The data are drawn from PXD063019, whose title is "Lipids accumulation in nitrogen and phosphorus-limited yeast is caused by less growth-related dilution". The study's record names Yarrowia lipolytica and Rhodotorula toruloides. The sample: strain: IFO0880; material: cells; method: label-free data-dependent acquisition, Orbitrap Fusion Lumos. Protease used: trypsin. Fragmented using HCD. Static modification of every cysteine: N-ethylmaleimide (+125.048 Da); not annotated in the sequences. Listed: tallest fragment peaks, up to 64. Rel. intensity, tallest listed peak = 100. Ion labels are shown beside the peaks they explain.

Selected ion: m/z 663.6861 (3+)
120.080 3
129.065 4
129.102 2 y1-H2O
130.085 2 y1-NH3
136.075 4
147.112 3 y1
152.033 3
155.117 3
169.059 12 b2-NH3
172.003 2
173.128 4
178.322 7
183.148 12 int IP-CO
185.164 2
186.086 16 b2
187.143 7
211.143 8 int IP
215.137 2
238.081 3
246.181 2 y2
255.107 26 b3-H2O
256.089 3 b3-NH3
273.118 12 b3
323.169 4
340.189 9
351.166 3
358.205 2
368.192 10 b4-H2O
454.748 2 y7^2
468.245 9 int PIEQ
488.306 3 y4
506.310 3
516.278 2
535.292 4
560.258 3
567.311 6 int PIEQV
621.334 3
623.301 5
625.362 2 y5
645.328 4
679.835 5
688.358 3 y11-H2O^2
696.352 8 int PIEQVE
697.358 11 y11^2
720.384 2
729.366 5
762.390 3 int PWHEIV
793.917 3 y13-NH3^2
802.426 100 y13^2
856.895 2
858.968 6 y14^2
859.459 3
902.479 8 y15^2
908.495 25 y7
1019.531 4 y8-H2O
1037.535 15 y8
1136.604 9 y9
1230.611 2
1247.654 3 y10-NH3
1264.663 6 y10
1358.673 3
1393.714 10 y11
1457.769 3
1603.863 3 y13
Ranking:
1) GQSIPIEQVEPWHEIVK - 99%
Elemental formula: C91H141N23O27; Calculated mass: 1988.0367 Da; Mass error: -0.1 ppm; Share of listed intensity explained: 76%; Cleavages seen: 12 of 16; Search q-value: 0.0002; Precursor neutral mass: 1988.036 Da